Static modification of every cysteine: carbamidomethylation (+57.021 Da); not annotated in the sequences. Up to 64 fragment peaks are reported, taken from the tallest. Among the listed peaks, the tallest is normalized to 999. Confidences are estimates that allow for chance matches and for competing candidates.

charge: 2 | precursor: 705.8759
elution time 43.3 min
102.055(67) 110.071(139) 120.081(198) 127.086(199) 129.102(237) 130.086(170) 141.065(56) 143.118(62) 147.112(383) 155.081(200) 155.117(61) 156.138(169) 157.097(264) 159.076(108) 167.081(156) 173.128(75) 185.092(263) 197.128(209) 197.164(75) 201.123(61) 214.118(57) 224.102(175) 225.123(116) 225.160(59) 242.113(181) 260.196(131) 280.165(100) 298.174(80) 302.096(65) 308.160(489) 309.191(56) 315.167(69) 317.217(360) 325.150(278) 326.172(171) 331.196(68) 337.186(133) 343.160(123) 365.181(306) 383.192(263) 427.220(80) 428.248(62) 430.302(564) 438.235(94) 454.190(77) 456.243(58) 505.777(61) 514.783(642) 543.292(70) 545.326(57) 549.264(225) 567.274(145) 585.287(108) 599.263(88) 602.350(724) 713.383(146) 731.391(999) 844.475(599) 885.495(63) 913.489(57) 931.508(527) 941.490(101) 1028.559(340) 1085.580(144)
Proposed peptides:
1. (-17.03)-QITGPSLEGDLGLK (0.99)
Calculated mass: 1409.7402 Da
Mass error: -2.1 ppm
Cleavages seen: 12 of 13
Protein match: Neuroblast differentiation-associated protein AHNAK (AHNAK, Q09666)
Species: Homo sapiens
Measured neutral mass: 1409.737 Da
Peaks accounted for: 102.055: imm E, 127.086: int GP-CO, 129.102: y1-H2O, 130.086: y1-NH3, 141.065: int TG-H2O, 147.112: y1, 155.081: int GP, 157.097: int PS-CO, 159.076: int TG, 167.081: int PS-H2O, 173.128: int SL-CO, 185.092: int PS, 197.128: a2, 201.123: int SL, 224.102: int GPS-H2O, 225.123: b2, 242.113: int GPS, 260.196: y2, 298.174: a3, 302.096: int EGD, 308.160: b3-H2O, 317.217: y3, 326.172: b3, 343.160: int TGPS, 365.181: b4-H2O, 383.192: b4, 427.220: int PSLE, 430.302: y4, 505.777: y10-H2O^2, 514.783: y10^2, 543.292: y11^2, 545.326: y5, 549.264: b6-H2O, 567.274: b6, 599.263: int PSLEGD, 602.350: y6, 713.383: y7-H2O, 731.391: y7, 844.475: y8, 913.489: y9-H2O, 931.508: y9, 1028.559: y10, 1085.580: y11

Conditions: The biological material was derived from Homo sapiens. MS2 fragmentation method: HCD.